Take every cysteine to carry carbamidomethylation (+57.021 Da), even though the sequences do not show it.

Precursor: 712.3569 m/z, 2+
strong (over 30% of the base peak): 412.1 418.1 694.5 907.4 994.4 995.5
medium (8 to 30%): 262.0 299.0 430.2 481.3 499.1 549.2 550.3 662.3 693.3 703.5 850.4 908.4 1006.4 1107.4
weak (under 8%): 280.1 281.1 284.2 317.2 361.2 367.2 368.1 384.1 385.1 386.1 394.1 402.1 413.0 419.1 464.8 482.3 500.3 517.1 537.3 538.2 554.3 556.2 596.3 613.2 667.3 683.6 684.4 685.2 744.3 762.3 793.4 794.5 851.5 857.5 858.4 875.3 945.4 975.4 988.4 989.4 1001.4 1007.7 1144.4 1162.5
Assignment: SGATISGGMLMGVSR - 99%
Elemental formula: C57H102N18O20S2; Theoretical neutral mass: 1422.6959 Da; Mass error: +2.3 ppm; Explained intensity: 76%; Protein: Undecaprenyl-diphosphatase (uppP, P60933); Organism: Escherichia coli; Order taken from the database: S1-T4, S14-R15
Fragment matches:
262.0 y2
299.0 b4-H2O
317.2 b4
361.2 y3
412.1 b5-H2O
413.0 b5-H2O isotope
418.1 y4
419.1 y4 isotope
430.2 b5
499.1 b6-H2O
517.1 b6
549.2 y5
550.3 y5 isotope
554.3 y11++
556.2 b7-H2O
613.2 b8-H2O
662.3 y6
703.5 precursor-H2O++
744.3 b9-H2O
762.3 b9
793.4 y7
794.5 y7 isotope
850.4 y8
851.5 y8 isotope
875.3 b10
907.4 y9
908.4 y9 isotope
988.4 b11-H2O
989.4 b11-H2O isotope
994.4 y10
995.5 y10 isotope
1006.4 b11
1107.4 y11
1144.4 b13-H2O
1162.5 b13

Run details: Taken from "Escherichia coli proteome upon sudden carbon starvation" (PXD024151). Sample origin: Escherichia coli. Sample details: material: cells. The digestion used trypsin. Fragment spectra were generated by CID and measured on LTQ Orbitrap Elite. Expect fragment mass errors of up to 0.5 m/z.